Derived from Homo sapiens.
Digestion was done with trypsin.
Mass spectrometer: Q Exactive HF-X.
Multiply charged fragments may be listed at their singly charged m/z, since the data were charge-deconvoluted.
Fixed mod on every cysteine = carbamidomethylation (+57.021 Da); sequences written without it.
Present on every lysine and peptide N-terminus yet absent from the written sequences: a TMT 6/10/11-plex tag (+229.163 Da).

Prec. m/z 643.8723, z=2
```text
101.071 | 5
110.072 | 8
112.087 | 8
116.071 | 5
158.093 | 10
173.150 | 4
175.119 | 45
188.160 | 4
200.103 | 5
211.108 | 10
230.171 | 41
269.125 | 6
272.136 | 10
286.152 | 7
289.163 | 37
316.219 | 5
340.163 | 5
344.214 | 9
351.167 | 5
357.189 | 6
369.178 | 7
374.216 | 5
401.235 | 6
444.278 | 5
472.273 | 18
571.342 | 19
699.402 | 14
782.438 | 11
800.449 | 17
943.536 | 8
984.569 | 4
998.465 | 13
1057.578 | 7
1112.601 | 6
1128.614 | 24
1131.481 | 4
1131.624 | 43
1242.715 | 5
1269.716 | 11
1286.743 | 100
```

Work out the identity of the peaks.
| m/z | ion |
|---|---|
| 175.119 | y1 |
| 374.216 | y3 |
| 943.536 | y9 |
| 344.214 | b1 |
| 401.235 | b2 |
| 472.273 | b3 |
| 571.342 | b4 |
| 699.402 | b5 |
| 800.449 | b6 |
| 984.569 | b8 |
| 158.093 | y1-NH3 |
| 286.152 | y2-NH3 |
| 357.189 | y3-NH3 |
| 782.438 | b6-H2O |
| 316.219 | a1 |
| 444.278 | a3 |
| 1286.743 | p |
| 101.071 | Q immonium |
| 112.087 | R-NH3 immonium |
| 230.171 | whole tag |

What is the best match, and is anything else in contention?
NGAVQTIAQR
Confidence in the match: high, 99%

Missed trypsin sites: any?
Missed cleavages: none.

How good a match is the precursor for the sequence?
Error in ppm: -0.4 (calculated m/z 643.8725).